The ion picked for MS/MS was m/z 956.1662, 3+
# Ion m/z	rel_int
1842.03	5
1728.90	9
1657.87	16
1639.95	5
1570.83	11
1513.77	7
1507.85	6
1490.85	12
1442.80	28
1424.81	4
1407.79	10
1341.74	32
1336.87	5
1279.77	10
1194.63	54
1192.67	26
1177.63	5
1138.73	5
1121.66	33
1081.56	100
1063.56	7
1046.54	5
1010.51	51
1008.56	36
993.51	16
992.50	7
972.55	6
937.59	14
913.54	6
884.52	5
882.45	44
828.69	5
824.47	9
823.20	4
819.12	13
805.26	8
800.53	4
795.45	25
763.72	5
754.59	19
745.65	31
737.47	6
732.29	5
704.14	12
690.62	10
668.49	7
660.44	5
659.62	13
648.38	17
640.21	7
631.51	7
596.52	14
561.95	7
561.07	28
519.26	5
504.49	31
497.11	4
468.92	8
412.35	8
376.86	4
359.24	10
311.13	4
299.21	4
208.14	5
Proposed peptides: {"QPPVNPHALALASGATFIAQSFSSDALR": "99%"}
Calculated mass: 2865.4773 Da
Matched intensity: 84%
Observed mass: 2865.477 Da
Residues whose order the peaks leave open: Q1-P6, H7-A10, S23-D25, A26-R28
Annotation: y10 at 1081.56 | y11 at 1194.63 | y9 at 1010.51 | y8 at 882.45 | b10-NH3 at 1008.56 | b11-NH3 at 1121.66 | y12 at 1341.74 | b10-H2O 2+ at 504.49 | y22 3+ at 745.65 | y13 at 1442.80 | b11-H2O 2+ at 561.07 | b12-NH3 at 1192.67 | y7 at 795.45 | b16-H2O 2+ at 754.59 | y6 at 648.38 | y16 at 1657.87 | y9-NH3 or b20 2+ at 993.51 | b9-NH3 at 937.59 | b12-H2O 2+ at 596.52 | b15-H2O 2+ at 704.14 | y15 at 1570.83 | b15-NH3 at 1407.79 | b13-NH3 at 1279.77 | y3 at 359.24 | y17 at 1728.90 | b8-NH3 at 824.47 | b8-H2O 2+ at 412.35 | b9-H2O 2+ at 468.92 | y14 at 1513.77 | y10-H2O at 1063.56 | y9-H2O at 992.50 | b14-H2O 2+ at 668.49 | b16-H2O at 1507.85 | b16 2+ at 763.72 | y18 at 1842.03 | b18-H2O 2+ at 884.52 | y11-NH3 at 1177.63 | b5-NH3 at 519.26 | b2-H2O at 208.14 | b11 at 1138.73 | b15 at 1424.81

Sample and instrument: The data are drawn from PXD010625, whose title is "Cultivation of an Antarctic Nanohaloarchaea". Recorded for this sample: run type: fraction series; organism: Candidatus Nanohaloarchaeum antarcticus with Halorubrum lacusprofundi (enrichment co-culture); material: cells (whole cell protein extract); extract: SDS-PAGE gel slice, in-gel trypsin digest; fraction: gel slice below 52 kDa. Cleaved with trypsin. Instrument = Orbitrap Fusion Lumos. Fragment masses are of low resolution, good to about 0.5 m/z.